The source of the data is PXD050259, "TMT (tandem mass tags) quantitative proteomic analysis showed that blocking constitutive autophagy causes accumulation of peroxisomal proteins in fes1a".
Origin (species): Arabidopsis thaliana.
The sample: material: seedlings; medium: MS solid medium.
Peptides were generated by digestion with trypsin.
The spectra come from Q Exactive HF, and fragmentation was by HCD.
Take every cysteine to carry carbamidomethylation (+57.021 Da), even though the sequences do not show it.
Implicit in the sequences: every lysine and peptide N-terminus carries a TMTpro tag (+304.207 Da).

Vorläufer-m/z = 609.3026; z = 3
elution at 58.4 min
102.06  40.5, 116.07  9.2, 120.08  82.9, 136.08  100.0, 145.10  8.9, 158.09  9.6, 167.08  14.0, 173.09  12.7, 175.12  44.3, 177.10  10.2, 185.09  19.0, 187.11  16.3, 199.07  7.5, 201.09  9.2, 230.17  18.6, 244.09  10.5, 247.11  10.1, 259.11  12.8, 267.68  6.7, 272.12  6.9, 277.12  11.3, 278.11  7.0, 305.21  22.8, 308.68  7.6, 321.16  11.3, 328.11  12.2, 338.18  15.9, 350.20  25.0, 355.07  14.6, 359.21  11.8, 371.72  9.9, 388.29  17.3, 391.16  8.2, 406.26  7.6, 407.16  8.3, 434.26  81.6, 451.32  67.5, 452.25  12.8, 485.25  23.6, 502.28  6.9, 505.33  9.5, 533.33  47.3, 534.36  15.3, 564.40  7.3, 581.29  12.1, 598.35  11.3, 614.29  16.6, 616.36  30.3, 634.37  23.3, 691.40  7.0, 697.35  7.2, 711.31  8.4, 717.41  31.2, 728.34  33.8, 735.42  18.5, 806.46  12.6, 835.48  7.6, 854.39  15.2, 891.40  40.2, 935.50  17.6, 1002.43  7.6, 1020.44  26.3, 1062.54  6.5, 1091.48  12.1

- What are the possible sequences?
  1. EVTTAEYNEFYR, secure

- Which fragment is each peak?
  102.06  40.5 [imm. E], 116.07  9.2 [?], 120.08  82.9 [imm. F], 136.08  100.0 [imm. Y], 145.10  8.9 [internal TA-CO], 158.09  9.6 [y1-NH3], 167.08  14.0 [?], 173.09  12.7 [internal TA], 175.12  44.3 [y1], 177.10  10.2 [?], 185.09  19.0 [?], 187.11  16.3 [?], 199.07  7.5 [?], 201.09  9.2 [internal AE], 230.17  18.6 [?], 244.09  10.5 [internal NE], 247.11  10.1 [?], 259.11  12.8 [internal EF-H2O], 267.68  6.7 [?], 272.12  6.9 [?], 277.12  11.3 [internal EF], 278.11  7.0 [internal YN], 305.21  22.8 [cleaved tag], 308.68  7.6 [?], 321.16  11.3 [y2-NH3], 328.11  12.2 [?], 338.18  15.9 [y2], 350.20  25.0 [?], 355.07  14.6 [?], 359.21  11.8 [?], 371.72  9.9 [?], 388.29  17.3 [?], 391.16  8.2 [internal NEF], 406.26  7.6 [a1], 407.16  8.3 [internal EYN], 434.26  81.6 [b1], 451.32  67.5 [?], 452.25  12.8 [?], 485.25  23.6 [y3], 502.28  6.9 [?], 505.33  9.5 [a2], 533.33  47.3 [b2], 534.36  15.3 [?], 564.40  7.3 [?], 581.29  12.1 [?], 598.35  11.3 [?], 614.29  16.6 [y4], 616.36  30.3 [b3-H2O], 634.37  23.3 [b3], 691.40  7.0 [?], 697.35  7.2 [?], 711.31  8.4 [y5-NH3], 717.41  31.2 [b4-H2O], 728.34  33.8 [y5], 735.42  18.5 [b4], 806.46  12.6 [b5], 835.48  7.6 [?], 854.39  15.2 [?], 891.40  40.2 [y6], 935.50  17.6 [b6], 1002.43  7.6 [y7-H2O], 1020.44  26.3 [y7], 1062.54  6.5 [?], 1091.48  12.1 [y8]

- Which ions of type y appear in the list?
  y1, y2, y3, y4, y5, y6, y7 and y8.